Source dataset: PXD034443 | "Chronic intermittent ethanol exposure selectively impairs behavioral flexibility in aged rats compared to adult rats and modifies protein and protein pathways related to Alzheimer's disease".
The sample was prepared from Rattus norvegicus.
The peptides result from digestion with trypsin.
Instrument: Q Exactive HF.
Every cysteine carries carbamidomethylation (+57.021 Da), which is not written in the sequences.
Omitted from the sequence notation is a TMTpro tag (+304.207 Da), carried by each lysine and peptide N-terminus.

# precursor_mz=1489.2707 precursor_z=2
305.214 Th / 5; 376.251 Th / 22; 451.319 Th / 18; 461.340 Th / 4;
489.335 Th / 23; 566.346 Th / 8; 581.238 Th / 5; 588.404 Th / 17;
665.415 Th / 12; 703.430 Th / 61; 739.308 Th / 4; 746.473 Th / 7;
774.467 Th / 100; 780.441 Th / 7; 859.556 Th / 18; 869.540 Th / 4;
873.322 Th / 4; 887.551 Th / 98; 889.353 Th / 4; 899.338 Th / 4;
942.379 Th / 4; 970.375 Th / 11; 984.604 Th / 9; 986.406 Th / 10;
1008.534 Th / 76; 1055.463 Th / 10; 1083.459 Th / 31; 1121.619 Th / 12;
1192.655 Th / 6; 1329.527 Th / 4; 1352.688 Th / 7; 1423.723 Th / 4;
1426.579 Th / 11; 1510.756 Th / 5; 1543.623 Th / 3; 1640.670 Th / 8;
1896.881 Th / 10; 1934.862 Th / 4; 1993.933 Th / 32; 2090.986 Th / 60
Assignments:
305.21: cleaved tag
376.25: b1
451.32: y1
461.34: a2
489.34: b2
566.35: y2
581.24: int PPPCE
588.40: b3
665.42: y3
703.43: b4
746.47: a5
774.47: b5
780.44: y4
859.56: a6
869.54: b6-H2O
887.55: b6
984.60: b7
1008.53: y6
1121.62: y7
1192.66: y8
1352.69: y9
1423.72: y10
1510.76: y11
1896.88: y14
1993.93: y15
2090.99: y16
Plausible peptides:
  AIVDALPPPCESACALPMDVDK [0.99]
Elemental formula: C117[13C]14H215N27[15N]4O40S3
Calculated monoisotopic mass: 2976.5256 Da
Precursor mass error: +0.4 ppm
Share of listed intensity explained: 85%
Cleavages seen: 18 of 21
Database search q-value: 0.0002
Organism: Rattus norvegicus
Measured neutral mass: 2976.527 Da